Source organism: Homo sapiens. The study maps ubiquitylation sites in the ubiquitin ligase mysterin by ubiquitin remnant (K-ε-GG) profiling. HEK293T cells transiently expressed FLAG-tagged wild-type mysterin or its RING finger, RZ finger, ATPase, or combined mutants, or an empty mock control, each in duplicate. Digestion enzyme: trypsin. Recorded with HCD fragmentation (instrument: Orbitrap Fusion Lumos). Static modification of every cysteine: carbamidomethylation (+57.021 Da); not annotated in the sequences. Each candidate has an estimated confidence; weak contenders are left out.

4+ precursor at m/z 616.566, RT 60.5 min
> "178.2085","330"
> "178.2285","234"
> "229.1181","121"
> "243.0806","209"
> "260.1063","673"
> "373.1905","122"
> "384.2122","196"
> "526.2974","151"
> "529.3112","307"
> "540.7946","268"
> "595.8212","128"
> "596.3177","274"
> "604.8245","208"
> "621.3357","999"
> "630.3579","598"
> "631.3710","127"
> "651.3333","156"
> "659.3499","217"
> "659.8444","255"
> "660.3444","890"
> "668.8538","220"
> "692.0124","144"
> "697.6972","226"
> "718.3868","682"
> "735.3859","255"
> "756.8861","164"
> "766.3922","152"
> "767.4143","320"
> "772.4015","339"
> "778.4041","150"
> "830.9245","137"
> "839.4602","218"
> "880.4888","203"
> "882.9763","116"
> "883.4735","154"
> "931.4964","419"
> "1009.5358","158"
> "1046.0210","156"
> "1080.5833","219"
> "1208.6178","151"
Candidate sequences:
* MQLDNPSK[+114.0429]VQQAELHTGSLPR (prob. 99%)
Modifications: a diglycine remnant of ubiquitin on K8 | Monoisotopic mass: 2462.2336 Da | Intensity explained: 78% | Cleavages seen: 14 of 20 | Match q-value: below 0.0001 | Source protein: Acetyl-CoA carboxylase 1 (ACACA, Q13085) | Location: 818-838 | Observed mass: 2462.235 Da
Fragment ions:
mz,ion
529.3112,y(5)
630.3579,y(6)
767.4143,y(7)
384.2122,y(7)²⁺
1009.5358,y(9)
1080.5833,y(10)
540.7946,y(10)²⁺
604.8245,y(11)²⁺
668.8538,y(12)²⁺
718.3868,y(13)²⁺
839.4602,y(14)²⁺
882.9763,y(15)²⁺
931.4964,y(16)²⁺
621.3357,y(16)³⁺
659.3499,y(17)³⁺
697.6972,y(18)³⁺
735.3859,y(19)³⁺
260.1063,b(2)
373.1905,b(3)
595.8212,y(11)-H2O²⁺
596.3177,y(11)-NH3²⁺
659.8444,y(12)-H2O²⁺
660.3444,y(12)-NH3²⁺
243.0806,b(2)-NH3
229.1181,internal LD
526.2974,internal PSK[+114.0429]V
883.4735,y(15)²⁺+i